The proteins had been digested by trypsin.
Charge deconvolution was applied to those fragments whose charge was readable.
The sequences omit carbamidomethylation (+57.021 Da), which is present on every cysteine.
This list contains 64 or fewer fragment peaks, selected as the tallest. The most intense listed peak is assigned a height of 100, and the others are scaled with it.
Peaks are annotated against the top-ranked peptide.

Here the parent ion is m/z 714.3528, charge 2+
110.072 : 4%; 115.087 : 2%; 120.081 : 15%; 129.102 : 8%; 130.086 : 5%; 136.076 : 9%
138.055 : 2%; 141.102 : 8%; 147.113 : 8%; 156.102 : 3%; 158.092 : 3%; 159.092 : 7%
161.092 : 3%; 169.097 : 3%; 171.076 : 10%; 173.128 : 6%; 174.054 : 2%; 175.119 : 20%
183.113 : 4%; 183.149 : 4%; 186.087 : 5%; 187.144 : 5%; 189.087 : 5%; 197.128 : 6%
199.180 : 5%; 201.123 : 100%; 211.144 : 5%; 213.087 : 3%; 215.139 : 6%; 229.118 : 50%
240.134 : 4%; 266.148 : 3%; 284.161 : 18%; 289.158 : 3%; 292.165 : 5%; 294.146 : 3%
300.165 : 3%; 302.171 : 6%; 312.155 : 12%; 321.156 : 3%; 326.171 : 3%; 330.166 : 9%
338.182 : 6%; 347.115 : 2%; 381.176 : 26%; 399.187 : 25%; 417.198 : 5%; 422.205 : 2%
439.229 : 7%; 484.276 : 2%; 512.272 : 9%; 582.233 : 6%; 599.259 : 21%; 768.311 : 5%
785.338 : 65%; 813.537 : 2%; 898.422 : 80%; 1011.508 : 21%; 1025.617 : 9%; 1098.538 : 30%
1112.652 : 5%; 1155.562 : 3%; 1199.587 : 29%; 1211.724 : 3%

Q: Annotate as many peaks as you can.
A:
* 136.08 = imm. Y
* 158.09 = y1-NH3
* 159.09 = imm. W
* 161.09 = int TS-CO
* 171.08 = int TS-H2O
* 175.12 = y1
* 187.14 = int IT-CO
* 189.09 = int TS
* 197.13 = int IT-H2O
* 201.12 = a2
* 215.14 = int IT
* 229.12 = b2
* 302.17 = a3
* 312.16 = b3-H2O
* 321.16 = y2-NH3
* 330.17 = b3
* 338.18 = y2
* 347.12 = int WC
* 399.19 = b4-H2O
* 417.20 = b4
* 422.21 = y3-NH3
* 439.23 = y3
* 512.27 = b5-H2O
* 582.23 = y4-NH3
* 599.26 = y4
* 768.31 = y5-NH3
* 785.34 = y5
* 898.42 = y6
* 1011.51 = y7
* 1098.54 = y8
* 1199.59 = y9

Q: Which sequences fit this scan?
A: DITSIIWCTYR
Estimated confidence: firm

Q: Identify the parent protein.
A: Cysteine protease (LOC118273321, A0A2H1WGE5, Spodoptera frugiperda), residues 48 to 58; the same sequence is also encoded elsewhere (other genes: 1).